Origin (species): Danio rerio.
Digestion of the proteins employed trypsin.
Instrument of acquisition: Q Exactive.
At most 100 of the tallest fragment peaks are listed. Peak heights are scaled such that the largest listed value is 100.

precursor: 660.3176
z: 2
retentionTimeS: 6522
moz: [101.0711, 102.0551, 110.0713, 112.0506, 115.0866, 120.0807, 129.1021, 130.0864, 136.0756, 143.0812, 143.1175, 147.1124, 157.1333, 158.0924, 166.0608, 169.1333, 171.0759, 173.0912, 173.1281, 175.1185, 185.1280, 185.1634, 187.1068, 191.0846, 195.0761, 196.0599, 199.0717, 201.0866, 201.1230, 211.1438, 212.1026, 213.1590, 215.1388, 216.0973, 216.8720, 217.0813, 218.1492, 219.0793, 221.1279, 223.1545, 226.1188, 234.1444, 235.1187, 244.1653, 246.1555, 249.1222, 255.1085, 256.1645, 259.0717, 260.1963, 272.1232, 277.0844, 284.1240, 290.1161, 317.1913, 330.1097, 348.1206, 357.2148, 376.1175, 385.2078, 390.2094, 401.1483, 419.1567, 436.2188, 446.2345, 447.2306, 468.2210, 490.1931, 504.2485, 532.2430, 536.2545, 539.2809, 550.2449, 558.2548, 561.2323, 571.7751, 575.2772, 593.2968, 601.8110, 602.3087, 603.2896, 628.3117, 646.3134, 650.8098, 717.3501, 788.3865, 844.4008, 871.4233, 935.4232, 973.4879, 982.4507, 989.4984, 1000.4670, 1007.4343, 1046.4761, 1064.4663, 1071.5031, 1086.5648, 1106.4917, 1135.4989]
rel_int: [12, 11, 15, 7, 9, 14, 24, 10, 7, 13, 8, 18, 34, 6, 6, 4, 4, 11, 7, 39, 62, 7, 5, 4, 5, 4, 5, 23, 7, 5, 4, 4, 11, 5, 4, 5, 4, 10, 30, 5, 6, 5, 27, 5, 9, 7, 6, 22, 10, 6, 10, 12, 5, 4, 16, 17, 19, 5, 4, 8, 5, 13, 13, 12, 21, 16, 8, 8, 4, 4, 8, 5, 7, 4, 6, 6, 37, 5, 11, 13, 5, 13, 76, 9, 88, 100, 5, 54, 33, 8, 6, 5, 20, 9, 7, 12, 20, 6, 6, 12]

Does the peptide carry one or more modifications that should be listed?
Yes, specifically oxidation on M5.

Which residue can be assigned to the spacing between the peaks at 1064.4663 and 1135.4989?
For a gap of 71.0326, the match is alanine (A), with residue mass 71.0371.

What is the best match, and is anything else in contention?
LAAEM[Oxidation]AAAEEAAR
ID confidence: 0.99

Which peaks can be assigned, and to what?
imm E = 102.06, int AA-28 = 115.09, int AA = 143.08, a2 = 157.13, y1-17 = 158.09, int AE-28 = 173.09, y1 = 175.12, b2 = 185.13, int M[Oxidation]A-28 = 191.08, int AE = 201.09, int M[Oxidation]A = 219.08, y2 = 246.16, b3 = 256.16, int EM[Oxidation]-18 = 259.07, int AAE = 272.12, int EM[Oxidation] = 277.08, int M[Oxidation]AA = 290.12, y3 = 317.19, int AEM[Oxidation]-18 = 330.11, int AEM[Oxidation] = 348.12, a4 = 357.21, b4 = 385.21, int AAEM[Oxidation] = 419.16, y4 = 446.23, a5 = 504.25, b5 = 532.24, b6-64 = 539.28, y5-17 = 558.25, y5 = 575.28, p-64(2+) = 628.31, y6 = 646.31, y7 = 717.35, y8 = 788.39, y9-64 = 871.42, y9 = 935.42, y10-64 = 1000.47, y10 = 1064.47, y11-64 = 1071.50, y11 = 1135.50

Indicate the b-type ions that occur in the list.
b2, b3, b4 and b5.

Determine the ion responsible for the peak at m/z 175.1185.
The ion observed at m/z 175.1185 is y1. It represents the last residue (R), charge 1+.